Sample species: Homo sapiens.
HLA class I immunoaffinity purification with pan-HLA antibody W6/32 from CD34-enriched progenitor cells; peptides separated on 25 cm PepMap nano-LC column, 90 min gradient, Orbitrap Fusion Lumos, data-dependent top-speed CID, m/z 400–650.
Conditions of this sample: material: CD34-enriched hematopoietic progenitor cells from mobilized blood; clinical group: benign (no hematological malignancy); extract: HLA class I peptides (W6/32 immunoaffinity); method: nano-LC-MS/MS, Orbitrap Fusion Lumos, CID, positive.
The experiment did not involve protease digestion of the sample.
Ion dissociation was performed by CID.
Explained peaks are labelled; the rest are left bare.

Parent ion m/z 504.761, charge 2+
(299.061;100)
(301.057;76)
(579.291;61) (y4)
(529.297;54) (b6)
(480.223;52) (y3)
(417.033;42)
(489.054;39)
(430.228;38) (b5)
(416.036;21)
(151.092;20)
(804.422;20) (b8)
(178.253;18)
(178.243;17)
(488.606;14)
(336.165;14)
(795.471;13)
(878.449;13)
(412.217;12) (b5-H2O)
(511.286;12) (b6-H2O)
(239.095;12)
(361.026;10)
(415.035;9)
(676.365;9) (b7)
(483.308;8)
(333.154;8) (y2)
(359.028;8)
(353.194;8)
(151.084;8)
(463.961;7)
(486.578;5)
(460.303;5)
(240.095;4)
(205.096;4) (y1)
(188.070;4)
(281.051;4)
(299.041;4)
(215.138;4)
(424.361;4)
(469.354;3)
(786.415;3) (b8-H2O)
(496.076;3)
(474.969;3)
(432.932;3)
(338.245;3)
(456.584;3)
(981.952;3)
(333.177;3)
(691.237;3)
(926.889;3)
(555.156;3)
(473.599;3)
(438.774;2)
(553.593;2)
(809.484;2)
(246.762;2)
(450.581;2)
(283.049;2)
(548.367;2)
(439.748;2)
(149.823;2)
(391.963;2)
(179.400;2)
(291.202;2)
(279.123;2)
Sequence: TASGIVFQW
Estimated probability: 99%
Molecular formula: C48H69N11O13 | Matched intensity: 33% | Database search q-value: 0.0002 | Protein's organism: Homo sapiens | Observed mass: 1007.507 Da